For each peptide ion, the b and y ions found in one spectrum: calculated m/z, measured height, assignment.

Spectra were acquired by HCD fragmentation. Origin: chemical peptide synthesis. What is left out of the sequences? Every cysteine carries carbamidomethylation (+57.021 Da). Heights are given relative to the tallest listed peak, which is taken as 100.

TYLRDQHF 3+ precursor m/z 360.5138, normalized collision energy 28
166.09 24% "y1"; 265.12 7% "b2"; 303.15 17% "y2"; 351.67 7% "y5(2+)"; 408.21 100% "y6(2+)"
431.20 5% "y3"; 489.74 79% "y7(2+)"; 546.23 6% "y4"; 702.33 9% "y5"; 777.39 4% "b6"
815.42 6% "y6"

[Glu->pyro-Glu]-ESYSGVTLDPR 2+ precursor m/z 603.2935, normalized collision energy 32
175.12 5% "y1"; 272.17 100% "y2"; 362.13 9% "b3"; 387.20 4% "y3"; 449.17 7% "b4"
500.28 3% "y4"; 506.19 6% "b5"; 601.33 33% "y5"; 605.26 2% "b6"; 700.40 6% "y6"
706.30 3% "b7"; 757.42 14% "y7"; 844.45 7% "y8"

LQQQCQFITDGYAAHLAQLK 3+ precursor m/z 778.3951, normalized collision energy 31
147.11 30% "y1"; 242.15 100% "b2"; 260.20 27% "y2"; 355.22 14% "y6(2+)"; 370.21 27% "b3"
388.26 16% "y3"; 390.74 9% "y7(2+)"; 426.26 14% "y8(2+)"; 459.29 44% "y4"; 498.27 12% "b4"
507.79 8% "y9(2+)"; 536.30 25% "y10(2+)"; 572.38 39% "y5"; 593.81 15% "y11(2+)"; 644.34 48% "y12(2+)"
700.88 27% "y13(2+)"; 709.44 44% "y6"; 774.41 18% "y14(2+)"; 780.47 34% "y7"; 786.36 10% "b6"
838.44 8% "y15(2+)"; 851.51 43% "y8"; 918.46 19% "y16(2+)"; 982.49 6% "y17(2+)"; 1014.57 14% "y9"
1037.49 14% "b18(2+)"; 1046.51 9% "b8"; 1071.59 38% "y10"; 1186.62 29% "y11"; 1287.67 65% "y12"
1400.75 22% "y13"; 1547.82 11% "y14"